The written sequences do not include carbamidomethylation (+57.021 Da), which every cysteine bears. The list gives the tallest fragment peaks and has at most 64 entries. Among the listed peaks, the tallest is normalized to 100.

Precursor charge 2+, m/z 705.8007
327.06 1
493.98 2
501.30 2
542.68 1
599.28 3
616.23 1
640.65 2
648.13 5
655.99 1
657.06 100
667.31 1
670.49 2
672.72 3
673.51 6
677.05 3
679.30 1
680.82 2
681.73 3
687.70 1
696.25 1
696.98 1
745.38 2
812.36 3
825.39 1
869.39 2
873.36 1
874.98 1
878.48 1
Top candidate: YYLKEDGAES(ph)R
Estimated probability: 0.99
Modifications: phosphorylation on S10; Chemical formula: C58H88N15O24P; Theoretical neutral mass: 1409.5864 Da; Precursor mass error: +0.3 ppm; Intensity explained: 74%; Backbone bonds with an ion: 1 of 10; Protein match: Monosaccharide-sensing protein 1 (MSSP1, Q96290); Location: 437-447; Taxon: Arabidopsis thaliana; Order not shown by the fragments: Y1-D6, G7-R11
Peak identities:
327.06 1 ?
493.98 2 y9-H3PO4++
501.30 2 y5-H3PO4
542.68 1 ?
599.28 3 y5
616.23 1 y6-H3PO4
640.65 2 ?
648.13 5 ?
655.99 1 ?
657.06 100 precursor-H3PO4++
667.31 1 ?
670.49 2 ?
672.72 3 ?
673.51 6 ?
677.05 3 ?
679.30 1 ?
680.82 2 ?
681.73 3 ?
687.70 1 ?
696.25 1 ?
696.98 1 ?
745.38 2 y7-H3PO4
812.36 3 b6
825.39 1 ?
869.39 2 ?
873.36 1 y8-H3PO4
874.98 1 ?
878.48 1 ?

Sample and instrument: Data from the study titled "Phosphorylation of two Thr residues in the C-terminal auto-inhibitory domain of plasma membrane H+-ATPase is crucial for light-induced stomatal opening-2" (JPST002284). Source organism: Arabidopsis thaliana. The proteins had been digested by trypsin. Instrument used: LTQ Orbitrap. Fragment m/z values are accurate only to about 0.5.